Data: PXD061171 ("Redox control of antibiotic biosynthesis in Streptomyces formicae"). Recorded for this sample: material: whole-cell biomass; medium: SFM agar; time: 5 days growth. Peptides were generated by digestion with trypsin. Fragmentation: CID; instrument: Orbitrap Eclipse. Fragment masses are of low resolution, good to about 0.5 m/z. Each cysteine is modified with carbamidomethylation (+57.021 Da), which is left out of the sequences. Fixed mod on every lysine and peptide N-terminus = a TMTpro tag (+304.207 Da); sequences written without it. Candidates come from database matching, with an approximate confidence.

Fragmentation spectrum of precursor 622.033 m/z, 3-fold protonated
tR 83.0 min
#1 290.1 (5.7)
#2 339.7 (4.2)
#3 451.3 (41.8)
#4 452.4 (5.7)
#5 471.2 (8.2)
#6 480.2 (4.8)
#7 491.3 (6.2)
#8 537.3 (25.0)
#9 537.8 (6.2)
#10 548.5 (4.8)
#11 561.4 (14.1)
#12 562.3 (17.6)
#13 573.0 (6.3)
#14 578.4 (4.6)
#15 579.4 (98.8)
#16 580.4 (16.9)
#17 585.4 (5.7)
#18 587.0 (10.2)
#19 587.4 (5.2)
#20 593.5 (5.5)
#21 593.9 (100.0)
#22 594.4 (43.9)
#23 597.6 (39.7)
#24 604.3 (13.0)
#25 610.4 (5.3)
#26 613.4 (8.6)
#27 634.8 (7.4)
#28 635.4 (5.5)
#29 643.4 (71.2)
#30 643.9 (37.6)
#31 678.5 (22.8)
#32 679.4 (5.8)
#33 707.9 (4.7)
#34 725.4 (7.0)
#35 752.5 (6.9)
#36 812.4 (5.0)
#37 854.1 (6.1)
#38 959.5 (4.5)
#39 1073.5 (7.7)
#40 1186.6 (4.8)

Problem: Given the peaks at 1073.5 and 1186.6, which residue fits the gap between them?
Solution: gap=113.1; residue=leucine or isoleucine (L/I); residue mass=113.1

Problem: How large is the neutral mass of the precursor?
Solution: 1863.077 Da, the result of (m/z minus 1.00728) times 3.

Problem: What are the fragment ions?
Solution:
y1+ 451.3
y2+ 579.4
y2++ 290.1
y3+ 678.5
y3++ 339.7
b3+ 562.3
b4+ 725.4
b5+ 812.4
b6+ 959.5
b6++ 480.2
b7+ 1073.5
b7++ 537.3
b8+ 1186.6
b8++ 593.9
b9++ 643.4
b6-H2O++ 471.2
y2-H2O+ or y7-H2O++ 561.4
y1+ isotope 452.4
y2+ isotope 580.4
y3+ isotope 679.4

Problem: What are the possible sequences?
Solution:
#1 SGIYSFNLVQK - 0.99

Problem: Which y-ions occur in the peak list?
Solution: y1, y2 and y3.

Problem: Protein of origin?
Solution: Enoyl-CoA hydratase / 3-hydroxyacyl-CoA dehydrogenase / 3-hydroxybutyryl-CoA epimerase (KY5_6197c, A0A291QIE8), residues 312 to 322.

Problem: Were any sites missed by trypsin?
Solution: There are none.